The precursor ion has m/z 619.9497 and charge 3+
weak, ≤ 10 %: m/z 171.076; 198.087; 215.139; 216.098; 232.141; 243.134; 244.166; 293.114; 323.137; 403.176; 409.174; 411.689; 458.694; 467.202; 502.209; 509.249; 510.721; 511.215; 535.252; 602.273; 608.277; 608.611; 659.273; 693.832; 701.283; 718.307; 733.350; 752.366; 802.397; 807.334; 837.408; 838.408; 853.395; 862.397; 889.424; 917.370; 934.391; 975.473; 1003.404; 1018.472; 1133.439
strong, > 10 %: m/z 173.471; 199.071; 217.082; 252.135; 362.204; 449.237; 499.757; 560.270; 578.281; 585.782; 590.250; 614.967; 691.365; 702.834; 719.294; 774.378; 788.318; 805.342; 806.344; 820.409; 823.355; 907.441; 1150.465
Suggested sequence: QK[Carboxymethyl]YEESQSELESSQK [70%]
Neutral mass: 1856.827 Da
Ions assigned:
362.20  y3
449.24  y4
578.28  y5
691.37  y6
820.41  y7
907.44  y8
823.36  b6
560.27  y5-H2O
802.40  y7-H2O
889.42  y8-H2O
1018.47  y9-NH3
509.25  y9-H2O++
590.25  b4-NH3
718.31  b5-H2O
719.29  b5-NH3
805.34  b6-H2O
403.18  b6-H2O++
934.39  b7-NH3
467.20  b7-H2O++
510.72  b8-H2O++
511.22  b8-NH3++
1150.47  b9-NH3
198.09  internal SQ-H2O
199.07  internal ES-H2O
215.14  internal EL-CO
216.10  internal SQ
217.08  internal ES
243.13  internal EL
293.11  internal YE

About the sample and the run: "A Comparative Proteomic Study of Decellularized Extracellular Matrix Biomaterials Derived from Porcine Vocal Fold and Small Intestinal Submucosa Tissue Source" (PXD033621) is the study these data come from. Source species: Sus scrofa. The sample: material: vocal fold; treatment: decellularized. Peptides were generated by digestion with trypsin. Data were collected on Orbitrap Fusion.